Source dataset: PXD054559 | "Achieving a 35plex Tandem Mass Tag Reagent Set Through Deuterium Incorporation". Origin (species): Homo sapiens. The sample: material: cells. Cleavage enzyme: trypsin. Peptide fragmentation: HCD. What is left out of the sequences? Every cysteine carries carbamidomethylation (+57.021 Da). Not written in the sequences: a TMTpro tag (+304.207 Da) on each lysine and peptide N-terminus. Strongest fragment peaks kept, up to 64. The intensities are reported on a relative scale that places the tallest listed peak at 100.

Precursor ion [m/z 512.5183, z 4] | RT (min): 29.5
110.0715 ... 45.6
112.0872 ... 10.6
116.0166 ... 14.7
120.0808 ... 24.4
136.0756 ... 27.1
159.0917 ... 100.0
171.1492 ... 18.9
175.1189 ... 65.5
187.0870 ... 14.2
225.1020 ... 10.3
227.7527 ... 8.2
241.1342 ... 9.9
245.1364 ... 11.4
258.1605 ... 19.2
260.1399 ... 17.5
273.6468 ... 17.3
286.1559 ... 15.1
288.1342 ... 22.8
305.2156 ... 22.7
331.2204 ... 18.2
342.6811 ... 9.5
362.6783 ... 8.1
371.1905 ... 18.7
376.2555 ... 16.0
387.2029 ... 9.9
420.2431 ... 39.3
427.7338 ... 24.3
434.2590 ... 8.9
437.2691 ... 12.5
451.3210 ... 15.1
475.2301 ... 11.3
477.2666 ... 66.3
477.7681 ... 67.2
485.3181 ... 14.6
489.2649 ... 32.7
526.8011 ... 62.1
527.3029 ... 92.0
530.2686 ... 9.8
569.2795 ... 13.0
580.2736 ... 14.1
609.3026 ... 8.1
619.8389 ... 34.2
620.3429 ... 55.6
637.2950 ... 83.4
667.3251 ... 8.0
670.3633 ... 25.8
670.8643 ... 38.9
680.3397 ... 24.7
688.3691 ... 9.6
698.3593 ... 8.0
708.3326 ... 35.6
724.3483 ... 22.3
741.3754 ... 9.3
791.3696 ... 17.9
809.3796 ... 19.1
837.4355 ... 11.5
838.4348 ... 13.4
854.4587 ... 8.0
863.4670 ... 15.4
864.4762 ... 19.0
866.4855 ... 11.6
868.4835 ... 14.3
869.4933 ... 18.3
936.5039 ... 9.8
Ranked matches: {"DCGATWVVLGHSERR": "firm, 99%"}
Modified residues: only the fixed ones; Formula: C81[13C]7H140N26[15N]2O26S; Intensity explained: 66%; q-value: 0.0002; Source protein: Triosephosphate isomerase (TPI1, P60174); Protein positions: 86-100; Organism: Homo sapiens; Precursor neutral mass: 2046.044 Da; Order not shown by the fragments: H11-E13
Identified fragments:
110.0715 ... 45.6 = H immonium
112.0872 ... 10.6 = R-NH3 immonium
116.0166 ... 14.7 = ?
120.0808 ... 24.4 = ?
136.0756 ... 27.1 = ?
159.0917 ... 100.0 = W immonium
171.1492 ... 18.9 = ?
175.1189 ... 65.5 = y1
187.0870 ... 14.2 = ?
225.1020 ... 10.3 = ?
227.7527 ... 8.2 = ?
241.1342 ... 9.9 = ?
245.1364 ... 11.4 = ?
258.1605 ... 19.2 = int. WV-CO
260.1399 ... 17.5 = int. TW-CO
273.6468 ... 17.3 = ?
286.1559 ... 15.1 = int. WV
288.1342 ... 22.8 = int. TW
305.2156 ... 22.7 = tag ion
331.2204 ... 18.2 = y2
342.6811 ... 9.5 = y5^2
362.6783 ... 8.1 = y6-NH3^2
371.1905 ... 18.7 = y6^2
376.2555 ... 16.0 = ?
387.2029 ... 9.9 = int. TWV
420.2431 ... 39.3 = b1
427.7338 ... 24.3 = y7^2
434.2590 ... 8.9 = ?
437.2691 ... 12.5 = ?
451.3210 ... 15.1 = ?
475.2301 ... 11.3 = ?
477.2666 ... 66.3 = y8^2
477.7681 ... 67.2 = y8^2+i
485.3181 ... 14.6 = ?
489.2649 ... 32.7 = ?
526.8011 ... 62.1 = y9^2
527.3029 ... 92.0 = ?
530.2686 ... 9.8 = y4-NH3
569.2795 ... 13.0 = ?
580.2736 ... 14.1 = b2
609.3026 ... 8.1 = a3
619.8389 ... 34.2 = y10^2
620.3429 ... 55.6 = ?
637.2950 ... 83.4 = b3
667.3251 ... 8.0 = y5-NH3
670.3633 ... 25.8 = y11^2
670.8643 ... 38.9 = y11^2+i
680.3397 ... 24.7 = a4
688.3691 ... 9.6 = ?
698.3593 ... 8.0 = ?
708.3326 ... 35.6 = b4
724.3483 ... 22.3 = y6-NH3
741.3754 ... 9.3 = y6
791.3696 ... 17.9 = b5-H2O
809.3796 ... 19.1 = b5
837.4355 ... 11.5 = y7-NH3
838.4348 ... 13.4 = ?
854.4587 ... 8.0 = y7
863.4670 ... 15.4 = ?
864.4762 ... 19.0 = ?
866.4855 ... 11.6 = ?
868.4835 ... 14.3 = ?
869.4933 ... 18.3 = ?
936.5039 ... 9.8 = y8-NH3